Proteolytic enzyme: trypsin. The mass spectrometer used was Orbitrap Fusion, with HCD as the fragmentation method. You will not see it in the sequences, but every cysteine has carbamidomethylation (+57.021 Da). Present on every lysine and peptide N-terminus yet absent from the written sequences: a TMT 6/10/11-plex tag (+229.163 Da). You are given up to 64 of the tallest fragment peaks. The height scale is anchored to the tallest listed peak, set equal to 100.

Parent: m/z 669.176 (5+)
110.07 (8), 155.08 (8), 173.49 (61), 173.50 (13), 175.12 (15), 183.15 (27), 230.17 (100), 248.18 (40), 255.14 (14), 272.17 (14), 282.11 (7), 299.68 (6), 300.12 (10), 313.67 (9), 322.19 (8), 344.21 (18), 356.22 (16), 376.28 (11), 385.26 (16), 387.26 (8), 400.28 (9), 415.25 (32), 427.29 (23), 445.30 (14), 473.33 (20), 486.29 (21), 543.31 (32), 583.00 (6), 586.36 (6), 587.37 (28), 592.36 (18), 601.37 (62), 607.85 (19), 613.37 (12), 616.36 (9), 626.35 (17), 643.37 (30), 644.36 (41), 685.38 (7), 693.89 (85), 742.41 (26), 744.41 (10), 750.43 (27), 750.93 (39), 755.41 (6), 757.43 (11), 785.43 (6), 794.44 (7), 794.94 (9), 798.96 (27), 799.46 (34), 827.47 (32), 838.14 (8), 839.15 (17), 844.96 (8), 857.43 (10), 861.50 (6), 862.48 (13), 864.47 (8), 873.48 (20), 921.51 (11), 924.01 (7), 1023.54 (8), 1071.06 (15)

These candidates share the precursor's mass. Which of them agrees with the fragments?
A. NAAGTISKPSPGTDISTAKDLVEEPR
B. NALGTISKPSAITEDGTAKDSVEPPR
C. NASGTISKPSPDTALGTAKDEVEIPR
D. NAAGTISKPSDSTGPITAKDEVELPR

The answer is D. The b and y ion matches total 16 for A, 4 for B, 12 for C and 26 for D.

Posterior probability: 99%
Explained peaks: 230.17 tag ion; 693.89 y10 2+; 601.37 b8 2+; 644.36 b5; 750.93 b11 2+; 799.46 y12 2+ isotope; 415.25 b2; 827.47 y13 2+; 543.31 b4; 643.37 y9 2+; 798.96 y12 2+; 750.43 y11 2+; 742.41 y6; 427.29 internal SK-H2O; 486.29 b3; 873.48 b14 2+; 607.85 y8 2+; 592.36 b8-H2O 2+; 344.21 b1; 626.35 b5-H2O; 385.26 y3; 175.12 y1; 1071.06 y18 2+; 445.30 internal SK; 272.17 y2; 255.14 y2-NH3; 862.48 y20 3+; 613.37 y5; 757.43 b6; 921.51 y15 2+; 857.43 y7; 300.12 internal PSD; 794.94 b12 2+ isotope; 387.26 a2; 864.47 b14-H2O 2+; 155.08 internal GP; 844.96 b13 2+; 794.44 b12 2+; 282.11 internal PSD-H2O; 685.38 y10-NH3 2+; 785.43 b12-H2O 2+